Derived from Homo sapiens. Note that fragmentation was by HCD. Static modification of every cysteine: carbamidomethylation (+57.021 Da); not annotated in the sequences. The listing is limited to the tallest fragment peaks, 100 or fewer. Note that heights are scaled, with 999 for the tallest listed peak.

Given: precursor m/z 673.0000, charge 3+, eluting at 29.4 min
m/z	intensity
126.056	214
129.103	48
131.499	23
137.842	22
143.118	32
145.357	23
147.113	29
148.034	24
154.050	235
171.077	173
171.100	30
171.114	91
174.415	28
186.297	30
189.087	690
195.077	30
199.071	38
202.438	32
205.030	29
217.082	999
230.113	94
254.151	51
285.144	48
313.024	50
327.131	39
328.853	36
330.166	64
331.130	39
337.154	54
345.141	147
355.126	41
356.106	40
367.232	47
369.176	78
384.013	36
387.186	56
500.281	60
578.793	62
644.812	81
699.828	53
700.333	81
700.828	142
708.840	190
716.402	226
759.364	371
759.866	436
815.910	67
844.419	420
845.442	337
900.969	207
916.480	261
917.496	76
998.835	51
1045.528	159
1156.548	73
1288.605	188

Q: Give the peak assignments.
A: 217.082 b2 | 189.087 a2 | 759.866 y13^2 M+1 | 844.419 b8 | 759.364 y13^2 | 845.442 y7 | 916.480 y8 | 716.402 y6 | 900.969 y16^2 | 708.840 y12^2 | 1288.605 y11 | 1045.528 y9 | 345.141 TQD internal | 230.113 TQ internal | 171.114 LG internal | 700.333 y12-NH3^2 | 644.812 y11^2 | 369.176 b4-H2O | 1156.548 y10-NH3 | 815.910 y14^2 | 330.166 b3 | 578.793 y10-NH3^2 | 500.281 b5 | 387.186 b4 | 699.828 y12-H2O^2 | 129.103 y1-H2O | 327.131 TQD-H2O internal | 199.071 b2-H2O | 143.118 LG-CO internal | 147.113 y1

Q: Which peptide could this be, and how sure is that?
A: SELGLTQDQEAEAQQNKK [secure, 99%]

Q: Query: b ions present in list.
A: b2, b3, b4, b5 and b8.